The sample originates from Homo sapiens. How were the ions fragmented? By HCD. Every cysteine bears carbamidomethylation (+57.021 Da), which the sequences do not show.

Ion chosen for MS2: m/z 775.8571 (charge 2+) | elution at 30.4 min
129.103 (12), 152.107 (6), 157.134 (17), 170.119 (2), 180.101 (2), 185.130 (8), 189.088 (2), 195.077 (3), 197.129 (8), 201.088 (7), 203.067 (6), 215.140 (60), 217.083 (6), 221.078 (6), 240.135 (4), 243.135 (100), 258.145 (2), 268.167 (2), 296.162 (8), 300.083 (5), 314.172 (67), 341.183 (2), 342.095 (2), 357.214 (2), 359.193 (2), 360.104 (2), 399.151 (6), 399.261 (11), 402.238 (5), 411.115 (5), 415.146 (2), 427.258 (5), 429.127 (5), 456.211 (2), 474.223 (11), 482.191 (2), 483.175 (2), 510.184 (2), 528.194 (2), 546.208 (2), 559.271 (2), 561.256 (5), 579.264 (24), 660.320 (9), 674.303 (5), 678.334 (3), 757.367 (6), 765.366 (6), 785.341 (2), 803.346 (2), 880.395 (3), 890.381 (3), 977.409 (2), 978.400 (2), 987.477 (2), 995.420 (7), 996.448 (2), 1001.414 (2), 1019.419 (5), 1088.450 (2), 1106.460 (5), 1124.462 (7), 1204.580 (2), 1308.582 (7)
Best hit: LEAIEDDSVKETDS
Posterior probability: 99%
Calculated mass: 1549.6995 Da; Share of listed intensity explained: 79%; Bond coverage: 9 of 13; Source protein: Ubiquitin carboxyl-terminal hydrolase 14 (USP14, P54578); Residues: 215-228; Protein's organism: Homo sapiens; Observed mass: 1549.700 Da
Peak identities: 157.134 int AI-CO | 185.130 int AI | 189.088 int TD-CO | 201.088 int EA | 203.067 y2-H2O+ | 215.140 a2+ | 217.083 int TD | 221.078 y2+ | 240.135 int KE-H2O | 243.135 b2+ | 258.145 int KE | 296.162 b3-H2O+ | 314.172 b3+ | 341.183 int KET-H2O | 342.095 int EDD-H2O | 357.214 int VKE | 359.193 int KET | 360.104 int EDD | 399.261 a4+ | 427.258 b4+ | 474.223 int KETD | 561.256 y5-H2O+ | 579.264 y5+ | 660.320 y6-H2O+ | 678.334 y6+ | 765.366 y7+ | 880.395 y8+ | 977.409 y9-H2O+ | 978.400 y9-NH3+ | 995.420 y9+ | 1106.460 y10-H2O+ | 1124.462 y10+ | 1308.582 y12+